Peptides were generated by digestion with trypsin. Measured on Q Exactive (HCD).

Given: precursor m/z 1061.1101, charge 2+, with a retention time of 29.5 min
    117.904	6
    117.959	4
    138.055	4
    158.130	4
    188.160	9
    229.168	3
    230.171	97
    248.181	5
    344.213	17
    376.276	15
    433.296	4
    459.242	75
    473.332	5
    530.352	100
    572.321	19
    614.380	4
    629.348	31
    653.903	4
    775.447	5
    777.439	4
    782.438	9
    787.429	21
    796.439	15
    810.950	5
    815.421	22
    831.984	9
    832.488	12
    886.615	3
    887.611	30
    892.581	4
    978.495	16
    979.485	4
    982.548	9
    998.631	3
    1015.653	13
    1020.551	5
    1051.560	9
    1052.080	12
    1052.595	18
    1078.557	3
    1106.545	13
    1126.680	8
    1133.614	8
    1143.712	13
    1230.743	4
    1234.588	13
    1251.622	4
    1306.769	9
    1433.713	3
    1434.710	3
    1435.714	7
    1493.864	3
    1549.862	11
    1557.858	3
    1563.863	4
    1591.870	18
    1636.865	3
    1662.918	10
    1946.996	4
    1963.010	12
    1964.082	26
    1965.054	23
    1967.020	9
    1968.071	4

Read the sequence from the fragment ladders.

Since the precursor at m/z 1061.1101 has charge 2+, its neutral mass is 2120.206 Da.

The y ladder begins at 19.018 (water plus a proton) and is read from the C-terminus:
y1 376.276: +357.258 = K(+229.16)
y2 433.296: +57.020 = G
y3 530.352: +97.056 = P
y4 887.611: +357.259 = K(+229.16)
y5 1015.653: +128.042 = Q
y6 1143.712: +128.059 = Q
y7 1306.769: +163.057 = Y
y9 1549.862: +243.093 = a gap that may be D + Q, or E + N, or G + W (this step gives no order)
From the final y ion to the whole peptide (MH+): 571.35 = a gap that may be R + W, after taking off the terminal +229.16 (this step gives no order)

b series, read from the N-terminus, starting from a proton (1.007):
b1 344.213: +343.206 = N with the terminal +229.16
b2 459.242: +115.029 = D
b3 572.321: +113.079 = L/I
b4 629.348: +57.027 = G
b5 815.421: +186.073 = W
b6 978.495: +163.074 = Y
b7 1106.545: +128.050 = Q
b8 1234.588: +128.043 = Q

The matched sequence, (tmt)-NDLGWYQQK(tmt)PGK(tmt), has a theoretical mass of 2120.199 Da. Note that the steps do not separate L from I.

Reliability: 99%
Assigned peaks:
376.276: y1
433.296: y2
530.352: y3
887.611: y4
1015.653: y5
1143.712: y6
1306.769: y7
653.903: y7 2+
1549.862: y9
775.447: y9 2+
831.984: y10 2+
344.213: b1
459.242: b2
572.321: b3
629.348: b4
815.421: b5
978.495: b6
1106.545: b7
1234.588: b8
1591.870: b9
796.439: b9 2+
998.631: y5-NH3
1126.680: y6-NH3
787.429: b9-H2O 2+
1078.557: a7
1563.863: a9
1052.080: precursor-H2O 2+
1052.595: precursor-NH3 2+
614.380: QQK(tmt) internal
777.439: YQQK(tmt) internal
230.171: whole tag
832.488: y10 2+ M+1